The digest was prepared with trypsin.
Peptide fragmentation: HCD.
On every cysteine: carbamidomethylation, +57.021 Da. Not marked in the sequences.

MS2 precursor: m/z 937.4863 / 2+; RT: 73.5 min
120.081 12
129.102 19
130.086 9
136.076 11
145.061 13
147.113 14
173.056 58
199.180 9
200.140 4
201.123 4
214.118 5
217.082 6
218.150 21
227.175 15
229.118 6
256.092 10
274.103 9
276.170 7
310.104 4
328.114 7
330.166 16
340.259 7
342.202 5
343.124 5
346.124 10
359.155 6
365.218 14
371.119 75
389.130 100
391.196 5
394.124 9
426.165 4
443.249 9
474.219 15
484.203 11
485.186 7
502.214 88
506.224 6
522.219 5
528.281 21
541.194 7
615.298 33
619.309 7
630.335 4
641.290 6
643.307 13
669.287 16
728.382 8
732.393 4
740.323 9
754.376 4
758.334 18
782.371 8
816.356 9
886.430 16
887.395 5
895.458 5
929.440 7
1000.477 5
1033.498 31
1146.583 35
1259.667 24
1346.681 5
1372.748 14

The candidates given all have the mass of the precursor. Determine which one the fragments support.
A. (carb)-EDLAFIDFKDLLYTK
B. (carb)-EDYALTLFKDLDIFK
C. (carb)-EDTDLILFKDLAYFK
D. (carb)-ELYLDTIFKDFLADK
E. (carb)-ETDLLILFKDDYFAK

Best fit: E

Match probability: 99%
Ion assignments: 389.130 (b(3)), 502.214 (b(4)), 371.119 (b(3)-H2O), 173.056 (b(1)), 1146.583 (y(9)), 615.298 (b(5)), 1033.498 (y(8)), 1259.667 (y(10)), 528.281 (y(4)), 218.150 (y(2)), 129.102 (y(1)-H2O), 758.334 (y(6)), 886.430 (y(7)), 330.166 (int TDL), 227.175 (int LL), 474.219 (a(4)), 1372.748 (y(11)), 147.113 (y(1)), 365.218 (y(3)), 145.061 (a(1)), 643.307 (y(5)), 120.081 (F immonium), 136.076 (Y immonium), 484.203 (b(4)-H2O), 256.092 (b(2)-H2O), 443.249 (int TDLL), 130.086 (y(1)-NH3), 740.323 (y(6)-H2O), 394.124 (int DDY), 199.180 (int LL-CO), 274.103 (b(2)), 728.382 (b(6)), 541.194 (int DDYF), 340.259 (int LLI), 276.170 (int FK), 359.155 (int KDD), 506.224 (int FKDD), 217.082 (int TD), 229.118 (int DL), 342.202 (int DLL), 1346.681 (b(11)), 522.219 (int KDDY), 391.196 (int FKD), 630.335 (y(10) 2+), 426.165 (int DYF), 200.140 (y(2)-H2O), 201.123 (y(2)-NH3)